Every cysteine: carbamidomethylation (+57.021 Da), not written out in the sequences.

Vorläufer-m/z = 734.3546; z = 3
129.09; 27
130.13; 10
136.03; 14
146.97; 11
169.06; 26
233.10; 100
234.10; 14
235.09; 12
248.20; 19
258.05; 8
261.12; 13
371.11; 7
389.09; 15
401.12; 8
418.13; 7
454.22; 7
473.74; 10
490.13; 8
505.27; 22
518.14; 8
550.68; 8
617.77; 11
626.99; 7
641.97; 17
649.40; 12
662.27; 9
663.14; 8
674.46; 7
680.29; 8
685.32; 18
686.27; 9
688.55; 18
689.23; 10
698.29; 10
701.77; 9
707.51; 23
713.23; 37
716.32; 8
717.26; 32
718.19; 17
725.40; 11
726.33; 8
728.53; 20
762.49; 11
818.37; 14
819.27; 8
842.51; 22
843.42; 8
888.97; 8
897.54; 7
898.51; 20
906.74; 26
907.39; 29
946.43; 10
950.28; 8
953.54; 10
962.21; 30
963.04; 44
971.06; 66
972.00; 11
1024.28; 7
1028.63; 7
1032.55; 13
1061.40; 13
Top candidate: M[Oxidation]IQECVTYVDKTPDKETK
Match probability: 0.99
Mods: oxidation on M1 | Monoisotopic mass: 2200.0392 Da | Error: +1.3 ppm | Intensity explained: 53% | Cleavages seen: 13 of 17 | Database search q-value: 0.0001
Peak labels:
y1-H2O+: 129.09
imm(Y): 136.03
y1+: 146.97
a2+: 233.10
y2+: 248.20
b2+: 261.12
b3-H2O+: 371.11
b3+: 389.09
y8++: 473.74
a4+: 490.13
y4+: 505.27
b4+: 518.14
y11++: 662.27
y12++: 713.23
y6+: 717.26
y6+ 13C: 718.19
precursor-H2O+++: 728.53
y13++: 762.49
y7+: 818.37
y7+ 13C: 819.27
y14++: 842.51
y15++: 907.39
y8+: 946.43
y16++: 971.06
b8-NH3+: 1024.28
y9+: 1061.40

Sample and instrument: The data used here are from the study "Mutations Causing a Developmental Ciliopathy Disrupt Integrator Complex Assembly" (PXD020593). Species in the dataset: Drosophila melanogaster and Homo sapiens. Sample conditions: strain: S2. The digesting enzyme was trypsin. The peptides were measured on Orbitrap Fusion. Fragment tolerance: 0.5 m/z.